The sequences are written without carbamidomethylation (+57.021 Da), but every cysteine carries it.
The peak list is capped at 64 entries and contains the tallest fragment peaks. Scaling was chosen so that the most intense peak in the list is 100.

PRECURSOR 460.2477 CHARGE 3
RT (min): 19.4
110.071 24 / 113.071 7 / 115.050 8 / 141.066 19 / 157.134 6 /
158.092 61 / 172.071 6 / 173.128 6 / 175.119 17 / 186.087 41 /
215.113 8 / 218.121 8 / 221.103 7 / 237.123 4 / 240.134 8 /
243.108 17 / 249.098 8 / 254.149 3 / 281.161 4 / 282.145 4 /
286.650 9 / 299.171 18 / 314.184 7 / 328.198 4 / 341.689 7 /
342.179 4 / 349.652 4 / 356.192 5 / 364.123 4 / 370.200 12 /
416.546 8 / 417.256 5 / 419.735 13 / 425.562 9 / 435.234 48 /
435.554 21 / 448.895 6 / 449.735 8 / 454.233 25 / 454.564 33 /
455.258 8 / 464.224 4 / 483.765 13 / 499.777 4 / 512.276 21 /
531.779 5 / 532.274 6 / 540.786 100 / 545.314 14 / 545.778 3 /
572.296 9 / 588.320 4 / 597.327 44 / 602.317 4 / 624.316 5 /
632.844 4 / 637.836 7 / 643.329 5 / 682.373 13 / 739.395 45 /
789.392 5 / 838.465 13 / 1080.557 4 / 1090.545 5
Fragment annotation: 110.071 -> imm H | 115.050 -> GG internal | 158.092 -> a2 | 172.071 -> GGG internal | 175.119 -> y1 | 186.087 -> b2 | 243.108 -> GGGA internal | 281.161 -> b3-H2O | 282.145 -> b3-NH3 | 299.171 -> b3 | 328.198 -> a4 | 341.689 -> y4 2+ | 356.192 -> b4 | 370.200 -> y5 2+ | 417.256 -> y2 | 419.735 -> y6 2+ | 455.258 -> y7 2+ | 483.765 -> y8 2+ | 512.276 -> y9 2+ | 532.274 -> y10-NH3 2+ | 540.786 -> y10 2+ | 545.314 -> y3 | 597.327 -> y11 2+ | 632.844 -> y12 2+ | 682.373 -> y4 | 739.395 -> y5 | 838.465 -> y6 | 1080.557 -> y10
Candidate: NALGGGAVGHQK[GG]R, secure
Modified residues: a diglycine remnant of ubiquitin on K12; Theoretical neutral mass: 1377.7225 Da; Bonds covered: 12 of 12; From protein: ETS translocation variant 3 (Etv3, Q8R4Z4); Protein's organism: Mus musculus; Measured neutral mass: 1377.721 Da

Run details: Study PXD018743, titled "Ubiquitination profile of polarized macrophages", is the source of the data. Organism(s): Mus musculus. Experimental condition: material: macrophages; treatment: lipopolysaccharide; extract: K-ε-GG ubiquitin remnant peptide enrichment. Digestion of the proteins employed trypsin. For these measurements the instrument was Q Exactive and fragmentation was done by HCD.